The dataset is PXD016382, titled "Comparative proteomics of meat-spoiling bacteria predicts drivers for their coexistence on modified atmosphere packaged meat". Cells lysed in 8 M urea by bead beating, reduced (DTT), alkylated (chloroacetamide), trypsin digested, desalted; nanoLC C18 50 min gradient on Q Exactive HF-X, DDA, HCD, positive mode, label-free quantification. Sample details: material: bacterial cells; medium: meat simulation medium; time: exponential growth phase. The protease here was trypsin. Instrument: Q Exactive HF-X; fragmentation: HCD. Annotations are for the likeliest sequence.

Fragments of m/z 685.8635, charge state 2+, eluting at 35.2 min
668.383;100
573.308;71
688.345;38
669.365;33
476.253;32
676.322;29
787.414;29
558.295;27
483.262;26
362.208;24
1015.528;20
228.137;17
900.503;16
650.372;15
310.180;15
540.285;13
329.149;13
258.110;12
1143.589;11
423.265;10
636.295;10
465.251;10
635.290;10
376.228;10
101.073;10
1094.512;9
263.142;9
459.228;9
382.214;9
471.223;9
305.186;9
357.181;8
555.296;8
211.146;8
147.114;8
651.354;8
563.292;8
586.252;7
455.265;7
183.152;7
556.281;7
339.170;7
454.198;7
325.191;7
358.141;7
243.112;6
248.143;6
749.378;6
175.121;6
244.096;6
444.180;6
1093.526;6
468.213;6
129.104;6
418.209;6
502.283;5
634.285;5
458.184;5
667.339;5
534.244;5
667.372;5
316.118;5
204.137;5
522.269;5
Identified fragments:
Q immonium 101.073
y1+ 175.121
b2+ 228.137
b3-NH3+ 339.170
internal-QDL 357.181
internal-NQD 358.141
b4-NH3+ 454.198
b4+ 471.223
y4+ 502.283
y10-H2O++ 563.292
y6+ 688.345
y7+ 787.414
y8+ 900.503
y9+ 1015.528
y10+ 1143.589
Top candidate: INQDLVDAQQAR (99%)
Modifications: none | Chemical formula: C56H95N19O21 | Theoretical neutral mass: 1369.6950 Da | Intensity explained: 23% | Bonds covered: 7 of 11 | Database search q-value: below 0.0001 | Observed mass: 1369.712 Da | Stretches of unproven order: I1-N2, D7-A8, Q9-A11